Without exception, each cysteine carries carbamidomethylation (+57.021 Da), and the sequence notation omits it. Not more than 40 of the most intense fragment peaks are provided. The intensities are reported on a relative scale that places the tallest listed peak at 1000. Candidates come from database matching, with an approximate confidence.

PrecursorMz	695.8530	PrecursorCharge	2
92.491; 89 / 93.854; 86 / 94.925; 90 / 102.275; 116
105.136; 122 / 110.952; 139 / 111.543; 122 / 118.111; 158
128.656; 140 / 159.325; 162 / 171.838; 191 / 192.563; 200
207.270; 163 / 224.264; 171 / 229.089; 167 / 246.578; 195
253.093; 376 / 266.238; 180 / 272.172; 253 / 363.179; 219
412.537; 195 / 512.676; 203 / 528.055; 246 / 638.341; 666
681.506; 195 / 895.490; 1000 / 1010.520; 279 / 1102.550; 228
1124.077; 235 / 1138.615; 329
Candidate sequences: {"DHKDPNKFHPR": 0.99}
Formula: C61H91N21O17
Theoretical neutral mass: 1389.6902 Da
Intensity explained: 45%
Bonds covered: 5 of 10
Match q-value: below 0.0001
Order not shown by the fragments: P5-H9, P10-R11
Assignments:
253.093 → b2
272.172 → y2
363.179 → b3-H2O
638.341 → y10++
895.490 → y7
1010.520 → y8
1138.615 → y9

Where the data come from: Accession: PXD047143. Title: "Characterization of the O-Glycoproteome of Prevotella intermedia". organism=Prevotella intermedia ATCC 25611 = DSM 20706. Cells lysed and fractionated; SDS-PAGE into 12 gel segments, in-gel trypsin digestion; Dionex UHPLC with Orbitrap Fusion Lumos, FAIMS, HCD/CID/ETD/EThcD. Experimental condition: strain: ATCC 25611. Protease for the digest: trypsin. The instrument used was Orbitrap Fusion Lumos.